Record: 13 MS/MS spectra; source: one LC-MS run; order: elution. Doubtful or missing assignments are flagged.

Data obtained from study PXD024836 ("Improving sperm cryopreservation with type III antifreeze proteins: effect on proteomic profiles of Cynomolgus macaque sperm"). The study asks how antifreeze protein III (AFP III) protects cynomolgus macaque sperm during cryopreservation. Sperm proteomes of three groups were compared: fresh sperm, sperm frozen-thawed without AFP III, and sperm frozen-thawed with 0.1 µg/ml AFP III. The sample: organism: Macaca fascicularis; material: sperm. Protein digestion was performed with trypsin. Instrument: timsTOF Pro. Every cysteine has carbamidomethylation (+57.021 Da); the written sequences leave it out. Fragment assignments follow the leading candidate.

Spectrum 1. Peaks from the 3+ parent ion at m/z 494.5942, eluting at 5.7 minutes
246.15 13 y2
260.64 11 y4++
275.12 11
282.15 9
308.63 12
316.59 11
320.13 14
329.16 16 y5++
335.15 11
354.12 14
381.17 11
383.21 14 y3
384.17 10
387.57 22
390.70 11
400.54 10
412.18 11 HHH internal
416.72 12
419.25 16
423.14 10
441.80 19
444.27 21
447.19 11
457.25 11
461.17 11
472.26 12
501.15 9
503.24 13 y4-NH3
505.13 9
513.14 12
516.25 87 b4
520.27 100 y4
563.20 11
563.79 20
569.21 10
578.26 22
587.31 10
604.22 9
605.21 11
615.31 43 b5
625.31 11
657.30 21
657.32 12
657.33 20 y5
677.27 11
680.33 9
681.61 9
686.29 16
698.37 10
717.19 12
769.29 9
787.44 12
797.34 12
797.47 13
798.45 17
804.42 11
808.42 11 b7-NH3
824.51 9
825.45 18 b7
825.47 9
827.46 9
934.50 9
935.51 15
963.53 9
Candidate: FRPDVPLHHHAR (confidence 99%)
Formula: C67H100N24O15; Mass error: -13.0 ppm; Share of listed intensity explained: 36%; Order taken from the database: F1-D4, P6-L7, A11-R12

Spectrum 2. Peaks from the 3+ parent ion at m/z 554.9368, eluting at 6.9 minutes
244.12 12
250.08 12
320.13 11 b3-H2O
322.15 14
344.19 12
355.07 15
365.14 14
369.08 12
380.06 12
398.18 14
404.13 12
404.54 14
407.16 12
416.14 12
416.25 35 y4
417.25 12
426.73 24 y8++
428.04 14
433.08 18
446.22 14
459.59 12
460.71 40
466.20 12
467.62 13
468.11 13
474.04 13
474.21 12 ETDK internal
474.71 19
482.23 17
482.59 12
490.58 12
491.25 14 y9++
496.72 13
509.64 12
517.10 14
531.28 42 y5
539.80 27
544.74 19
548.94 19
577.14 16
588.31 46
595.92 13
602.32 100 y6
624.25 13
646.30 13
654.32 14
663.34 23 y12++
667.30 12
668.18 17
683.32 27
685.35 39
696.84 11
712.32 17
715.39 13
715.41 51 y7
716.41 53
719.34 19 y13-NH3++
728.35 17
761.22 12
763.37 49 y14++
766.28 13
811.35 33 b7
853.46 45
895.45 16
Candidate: HAETDKEHLADAIGR (confidence 99%)
Formula: C69H111N23O25; Mass error: -14.2 ppm; Share of listed intensity explained: 32%; Order taken from the database: A2-E3, T4-K6, A12-R15

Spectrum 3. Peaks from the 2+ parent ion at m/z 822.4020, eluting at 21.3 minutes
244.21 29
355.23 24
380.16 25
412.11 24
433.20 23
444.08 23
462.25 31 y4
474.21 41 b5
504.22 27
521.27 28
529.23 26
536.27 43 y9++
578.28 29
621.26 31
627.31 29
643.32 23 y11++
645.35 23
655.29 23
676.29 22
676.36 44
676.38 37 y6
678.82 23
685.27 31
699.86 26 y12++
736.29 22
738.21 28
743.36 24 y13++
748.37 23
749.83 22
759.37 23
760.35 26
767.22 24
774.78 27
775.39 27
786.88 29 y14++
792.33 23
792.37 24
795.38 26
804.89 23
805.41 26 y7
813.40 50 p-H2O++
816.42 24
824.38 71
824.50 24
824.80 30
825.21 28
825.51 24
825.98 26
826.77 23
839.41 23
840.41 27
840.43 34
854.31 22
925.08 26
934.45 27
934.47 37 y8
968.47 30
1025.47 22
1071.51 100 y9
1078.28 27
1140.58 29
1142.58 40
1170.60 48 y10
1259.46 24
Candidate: ASSLDVHEETISVEK (confidence 99%)
Formula: C69H114N18O28; Mass error: -9.5 ppm; Share of listed intensity explained: 27%; Order taken from the database: T10-I11, S12-K15

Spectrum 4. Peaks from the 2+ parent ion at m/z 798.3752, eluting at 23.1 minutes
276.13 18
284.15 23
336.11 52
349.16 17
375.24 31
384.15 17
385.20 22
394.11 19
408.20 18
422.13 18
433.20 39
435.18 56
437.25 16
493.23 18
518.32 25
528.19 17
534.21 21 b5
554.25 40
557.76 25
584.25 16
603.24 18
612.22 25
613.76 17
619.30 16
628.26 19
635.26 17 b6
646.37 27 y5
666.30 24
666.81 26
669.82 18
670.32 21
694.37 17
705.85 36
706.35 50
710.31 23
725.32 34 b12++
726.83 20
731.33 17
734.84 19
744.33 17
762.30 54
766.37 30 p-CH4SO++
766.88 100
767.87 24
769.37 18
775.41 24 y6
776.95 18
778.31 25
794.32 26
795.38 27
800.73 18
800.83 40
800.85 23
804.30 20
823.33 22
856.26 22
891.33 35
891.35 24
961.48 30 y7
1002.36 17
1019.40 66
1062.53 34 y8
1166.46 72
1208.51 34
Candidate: ADSM[+15.9949]LTWEKEELK (confidence 90%)
Formula: C69H110N16O25S; Mass error: -11.9 ppm; Share of listed intensity explained: 12%; Order taken from the database: A1-L5, K9-L12

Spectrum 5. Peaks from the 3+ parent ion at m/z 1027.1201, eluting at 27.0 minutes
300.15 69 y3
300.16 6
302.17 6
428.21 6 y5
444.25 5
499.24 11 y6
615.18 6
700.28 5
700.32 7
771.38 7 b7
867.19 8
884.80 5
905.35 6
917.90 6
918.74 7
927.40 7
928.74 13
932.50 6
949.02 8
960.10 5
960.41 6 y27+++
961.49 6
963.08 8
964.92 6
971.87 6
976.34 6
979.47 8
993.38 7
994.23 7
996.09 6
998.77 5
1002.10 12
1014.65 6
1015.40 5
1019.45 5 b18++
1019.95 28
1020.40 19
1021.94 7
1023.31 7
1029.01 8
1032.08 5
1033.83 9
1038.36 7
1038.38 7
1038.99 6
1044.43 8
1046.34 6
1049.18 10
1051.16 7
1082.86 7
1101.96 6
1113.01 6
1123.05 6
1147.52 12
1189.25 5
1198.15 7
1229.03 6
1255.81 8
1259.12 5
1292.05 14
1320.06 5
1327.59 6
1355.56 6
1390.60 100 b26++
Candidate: SLIEQEAAYEPTHHESSQPSACQAGAPPS (confidence 60%)

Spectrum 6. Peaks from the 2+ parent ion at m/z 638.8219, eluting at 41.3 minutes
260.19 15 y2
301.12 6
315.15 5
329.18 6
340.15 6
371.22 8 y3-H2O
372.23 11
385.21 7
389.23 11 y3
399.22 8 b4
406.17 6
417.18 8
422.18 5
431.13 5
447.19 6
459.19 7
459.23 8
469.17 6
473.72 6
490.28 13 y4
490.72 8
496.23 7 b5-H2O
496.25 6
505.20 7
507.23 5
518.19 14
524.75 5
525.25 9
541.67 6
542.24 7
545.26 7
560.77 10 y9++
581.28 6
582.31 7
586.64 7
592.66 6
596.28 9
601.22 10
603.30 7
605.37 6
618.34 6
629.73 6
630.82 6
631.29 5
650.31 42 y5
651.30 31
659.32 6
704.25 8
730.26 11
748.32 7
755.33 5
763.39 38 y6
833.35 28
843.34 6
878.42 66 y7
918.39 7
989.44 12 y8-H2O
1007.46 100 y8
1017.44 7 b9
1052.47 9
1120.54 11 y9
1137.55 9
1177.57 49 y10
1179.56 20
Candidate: VGIEDICTEIK (confidence 99%)
Formula: C54H93N13O20S; Mass error: -6.9 ppm; Share of listed intensity explained: 50%; Order taken from the database: I10-K11

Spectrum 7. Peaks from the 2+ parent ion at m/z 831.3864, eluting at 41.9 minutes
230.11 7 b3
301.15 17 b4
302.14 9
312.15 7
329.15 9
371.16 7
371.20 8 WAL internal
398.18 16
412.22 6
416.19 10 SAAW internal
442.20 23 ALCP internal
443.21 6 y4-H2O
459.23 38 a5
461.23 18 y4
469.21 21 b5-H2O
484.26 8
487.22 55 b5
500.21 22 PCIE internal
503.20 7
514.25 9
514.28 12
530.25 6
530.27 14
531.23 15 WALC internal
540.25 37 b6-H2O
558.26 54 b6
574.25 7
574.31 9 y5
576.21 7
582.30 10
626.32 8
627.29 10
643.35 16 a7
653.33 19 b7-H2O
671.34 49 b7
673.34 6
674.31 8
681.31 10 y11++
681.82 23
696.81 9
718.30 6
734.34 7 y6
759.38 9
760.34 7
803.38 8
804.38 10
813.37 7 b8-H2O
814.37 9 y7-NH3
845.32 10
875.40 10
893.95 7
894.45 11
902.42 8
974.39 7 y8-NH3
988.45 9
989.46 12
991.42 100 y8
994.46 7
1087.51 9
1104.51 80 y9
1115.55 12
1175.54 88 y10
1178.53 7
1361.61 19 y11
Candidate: ASAAWALCPCIENAK (confidence 99%)
Formula: C71H112N20O22S2; Mass error: -7.2 ppm; Share of listed intensity explained: 69%; Order taken from the database: A1-A3, C8-P9, E12-K15

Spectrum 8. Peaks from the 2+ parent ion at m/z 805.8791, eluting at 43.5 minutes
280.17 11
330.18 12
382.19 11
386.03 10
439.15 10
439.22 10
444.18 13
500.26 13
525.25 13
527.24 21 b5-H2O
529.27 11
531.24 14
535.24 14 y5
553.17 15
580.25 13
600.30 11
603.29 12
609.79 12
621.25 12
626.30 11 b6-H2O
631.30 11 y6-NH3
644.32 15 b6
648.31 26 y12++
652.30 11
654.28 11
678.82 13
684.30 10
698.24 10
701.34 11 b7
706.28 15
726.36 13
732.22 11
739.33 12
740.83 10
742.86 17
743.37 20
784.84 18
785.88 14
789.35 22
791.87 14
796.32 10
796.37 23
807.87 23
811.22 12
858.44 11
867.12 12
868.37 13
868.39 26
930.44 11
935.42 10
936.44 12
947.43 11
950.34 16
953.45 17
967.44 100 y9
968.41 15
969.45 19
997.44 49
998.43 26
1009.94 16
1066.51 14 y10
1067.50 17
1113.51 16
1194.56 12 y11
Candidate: LDSTQVGDFLGDSTR (confidence 90%)
Formula: C67H107N19O27; Mass error: -9.1 ppm; Share of listed intensity explained: 23%; Order taken from the database: L1-S3, D8-L10, G11-R15

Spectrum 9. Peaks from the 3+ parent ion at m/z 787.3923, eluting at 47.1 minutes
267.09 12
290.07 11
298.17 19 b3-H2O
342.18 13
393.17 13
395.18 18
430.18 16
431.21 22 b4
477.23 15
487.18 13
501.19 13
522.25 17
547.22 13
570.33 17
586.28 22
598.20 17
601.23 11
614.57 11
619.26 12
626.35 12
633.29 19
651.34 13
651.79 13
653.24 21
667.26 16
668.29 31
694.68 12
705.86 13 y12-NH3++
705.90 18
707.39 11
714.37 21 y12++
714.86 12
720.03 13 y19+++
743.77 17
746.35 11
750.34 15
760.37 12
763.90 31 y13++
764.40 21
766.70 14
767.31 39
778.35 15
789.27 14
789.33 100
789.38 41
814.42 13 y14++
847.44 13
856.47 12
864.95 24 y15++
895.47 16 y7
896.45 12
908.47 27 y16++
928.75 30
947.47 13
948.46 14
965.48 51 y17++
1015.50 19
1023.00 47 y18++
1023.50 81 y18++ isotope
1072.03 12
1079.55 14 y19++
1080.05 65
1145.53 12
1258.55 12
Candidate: TTLDNSTTVQYAGLLHHLTM[+15.9949]K (confidence 90%)
Formula: C102H166N28O34S; Mass error: -12.3 ppm; Share of listed intensity explained: 30%; Order taken from the database: Q10-L14, L15-K21

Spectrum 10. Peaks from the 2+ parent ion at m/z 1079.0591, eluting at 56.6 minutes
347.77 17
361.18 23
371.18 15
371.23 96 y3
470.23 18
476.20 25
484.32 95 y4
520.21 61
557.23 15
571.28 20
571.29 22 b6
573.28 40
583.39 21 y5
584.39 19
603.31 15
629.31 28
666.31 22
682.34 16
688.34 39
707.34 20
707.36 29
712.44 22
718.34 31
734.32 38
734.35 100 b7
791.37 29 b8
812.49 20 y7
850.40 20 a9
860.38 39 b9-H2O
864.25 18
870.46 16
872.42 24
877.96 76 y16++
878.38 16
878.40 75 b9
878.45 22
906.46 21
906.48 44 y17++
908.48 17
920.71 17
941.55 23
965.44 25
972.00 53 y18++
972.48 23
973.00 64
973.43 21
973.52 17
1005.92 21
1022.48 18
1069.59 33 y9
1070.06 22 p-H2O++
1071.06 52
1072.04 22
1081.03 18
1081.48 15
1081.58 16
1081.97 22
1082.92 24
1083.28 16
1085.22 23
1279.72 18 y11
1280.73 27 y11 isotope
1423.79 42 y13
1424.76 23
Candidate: TLMGPAYGSPIEQTQVLPVR (confidence 99%)
Formula: C96H157N25O29S; Mass error: -12.2 ppm; Share of listed intensity explained: 43%; Order taken from the database: T1-L2, P5-A6, P10-I11, E12-Q13, T14-Q15, P18-R20

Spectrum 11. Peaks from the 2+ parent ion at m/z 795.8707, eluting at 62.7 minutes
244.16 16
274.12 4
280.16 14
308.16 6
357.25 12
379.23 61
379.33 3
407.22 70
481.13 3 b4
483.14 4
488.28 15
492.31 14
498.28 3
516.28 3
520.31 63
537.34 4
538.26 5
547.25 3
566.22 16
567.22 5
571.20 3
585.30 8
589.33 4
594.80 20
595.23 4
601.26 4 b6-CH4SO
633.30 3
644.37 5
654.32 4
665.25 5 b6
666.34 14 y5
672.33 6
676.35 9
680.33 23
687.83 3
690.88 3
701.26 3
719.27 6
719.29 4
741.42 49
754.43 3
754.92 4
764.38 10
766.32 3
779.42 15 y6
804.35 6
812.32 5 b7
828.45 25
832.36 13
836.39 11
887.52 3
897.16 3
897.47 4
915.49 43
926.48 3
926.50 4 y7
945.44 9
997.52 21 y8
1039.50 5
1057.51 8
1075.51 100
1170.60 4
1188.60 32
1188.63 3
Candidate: MSDM[+15.9949]IAFINEYLK (confidence 70%); or M[+15.9949]SDMIAFINEYLK (confidence 20%)

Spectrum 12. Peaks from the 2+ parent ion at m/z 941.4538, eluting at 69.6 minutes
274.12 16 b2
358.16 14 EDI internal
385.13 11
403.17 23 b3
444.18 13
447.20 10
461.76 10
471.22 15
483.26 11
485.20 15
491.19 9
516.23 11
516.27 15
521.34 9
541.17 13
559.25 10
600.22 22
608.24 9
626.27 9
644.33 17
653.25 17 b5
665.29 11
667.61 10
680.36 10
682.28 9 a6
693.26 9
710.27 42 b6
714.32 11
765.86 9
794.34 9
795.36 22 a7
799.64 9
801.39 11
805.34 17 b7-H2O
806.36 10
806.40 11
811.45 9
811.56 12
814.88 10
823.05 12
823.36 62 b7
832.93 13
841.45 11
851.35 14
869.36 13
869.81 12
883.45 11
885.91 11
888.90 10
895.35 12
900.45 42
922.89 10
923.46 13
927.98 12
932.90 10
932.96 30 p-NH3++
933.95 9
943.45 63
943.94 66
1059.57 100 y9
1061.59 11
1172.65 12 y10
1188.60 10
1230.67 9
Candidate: LCESYGLPLTEDILMK (confidence 90%)
Formula: C83H136N18O27S2; Mass error: -17.7 ppm; Share of listed intensity explained: 34%; Order taken from the database: L1-C2, S4-Y5, P8-K16

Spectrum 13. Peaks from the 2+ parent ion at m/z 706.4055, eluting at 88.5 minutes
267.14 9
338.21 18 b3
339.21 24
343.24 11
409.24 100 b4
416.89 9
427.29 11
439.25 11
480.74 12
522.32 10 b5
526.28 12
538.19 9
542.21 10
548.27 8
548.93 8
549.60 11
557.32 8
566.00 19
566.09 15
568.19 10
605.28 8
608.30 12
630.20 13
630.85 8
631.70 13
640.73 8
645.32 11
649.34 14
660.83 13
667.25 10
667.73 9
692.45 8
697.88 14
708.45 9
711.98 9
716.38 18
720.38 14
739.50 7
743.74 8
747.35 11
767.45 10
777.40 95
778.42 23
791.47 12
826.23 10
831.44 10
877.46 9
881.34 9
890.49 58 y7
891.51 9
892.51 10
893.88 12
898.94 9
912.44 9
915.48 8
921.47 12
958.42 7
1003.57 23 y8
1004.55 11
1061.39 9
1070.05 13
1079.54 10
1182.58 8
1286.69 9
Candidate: [-17.0265]-QILALKQRISQM (confidence 90%)
Formula: C62H110N18O17S; Mass error: -3.7 ppm; Share of listed intensity explained: 22%; Order taken from the database: Q1-L3, K6-M12